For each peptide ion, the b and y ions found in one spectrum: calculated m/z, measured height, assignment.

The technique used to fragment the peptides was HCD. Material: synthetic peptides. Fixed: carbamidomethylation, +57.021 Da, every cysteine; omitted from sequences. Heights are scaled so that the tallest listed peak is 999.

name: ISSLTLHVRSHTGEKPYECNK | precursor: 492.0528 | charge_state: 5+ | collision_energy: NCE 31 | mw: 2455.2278
Peak m/z  height  Annotation
131.081  19  y2++
147.113  154  y1
201.123  266  b2
261.156  45  y2
288.155  38  b3
405.676  357  y6++
421.186  78  y3
469.724  60  y7++
502.287  58  b5
535.919  34  y13+++
550.229  83  y4
562.756  33  y9++
568.942  129  y14+++
613.280  93  y10++
614.629  493  y15+++
636.343  67  b17+++
652.323  398  y16+++
681.809  32  y11++
686.006  999  y17+++
713.292  118  y5
723.701  433  y18+++
752.711  145  y19+++
810.345  356  y6
852.910  53  y14++
921.439  54  y15++

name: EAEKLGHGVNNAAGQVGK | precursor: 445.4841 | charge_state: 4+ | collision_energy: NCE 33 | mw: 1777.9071
Peak m/z  height  Annotation
147.113  128  y1
201.087  97  b2
204.134  585  y2
216.134  10  y4++
280.164  30  y6++
286.158  7  b5++
303.203  548  y3
330.130  40  b3
383.198  12  b7++
411.709  74  b8++
429.725  10  y9++
431.261  53  y4
458.225  35  b4
461.243  63  b9++
488.283  919  y5
518.265  380  b10++
559.320  999  y6
571.309  61  b5
575.286  527  b11++
576.299  82  y12++
610.805  59  b12++
630.357  37  y7
765.389  72  b7
822.410  34  b8
921.479  66  b9
1035.522  12  b10

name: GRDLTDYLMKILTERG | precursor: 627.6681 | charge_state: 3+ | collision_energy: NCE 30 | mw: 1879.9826
Peak m/z  height  Annotation
232.140  79  y2
408.751  122  y7++
411.193  171  b7++
462.231  234  y4
467.735  166  b8++
474.271  147  y8++
575.315  800  y5
612.344  345  y10++
653.845  327  b11++
658.315  537  b6
688.399  999  y6
816.494  434  y7
821.379  408  b7
934.463  586  b8
947.534  371  y8
1065.503  609  b9

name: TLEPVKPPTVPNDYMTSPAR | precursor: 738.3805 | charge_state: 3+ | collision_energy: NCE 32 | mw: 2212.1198
Peak m/z  height  Annotation
175.119  110  y1
215.139  999  b2
343.209  180  y3
344.182  226  b3
430.241  81  y4
531.289  162  y5
576.261  212  y10++
662.329  218  y6
773.372  521  y14++
825.392  179  y7
940.419  103  y8
963.551  133  b9
1054.462  141  y9
1062.619  186  b10
1151.515  245  y10
1545.737  151  y14

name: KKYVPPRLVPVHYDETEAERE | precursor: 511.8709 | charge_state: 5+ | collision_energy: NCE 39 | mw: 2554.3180
Peak m/z  height  Annotation
129.102  847  b2++
148.060  168  y1
252.624  39  y4++
257.197  100  b2
304.162  342  y2
308.694  18  b5++
420.261  48  b3
433.204  479  y3
435.271  61  b7++
472.294  32  b12+++
491.813  13  b8++
504.241  999  y4
519.329  78  b4
541.348  75  b9++
564.991  197  b14+++
589.874  39  b10++
608.005  40  b15+++
633.284  191  y5
639.408  184  b11++
639.765  32  y10++
679.673  18  y17+++
707.938  49  b12++
734.332  71  y6
863.374  51  y7
978.401  54  y8
1141.464  71  y9
1277.809  20  b11

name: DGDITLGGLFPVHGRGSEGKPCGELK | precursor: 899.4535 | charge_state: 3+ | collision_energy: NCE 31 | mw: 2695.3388
Peak m/z  height  Annotation
147.113  73  y1
260.197  58  y2
288.083  590  b3
401.167  148  b4
502.214  214  b5
615.298  63  b6
703.344  237  y6
756.373  184  y14++
805.907  85  y15++
854.433  557  y16++
927.968  279  y17++
984.510  150  y18++
1013.020  221  y19++
1041.531  999  y20++
1098.073  400  y21++
1148.597  507  y22++
1707.859  82  y16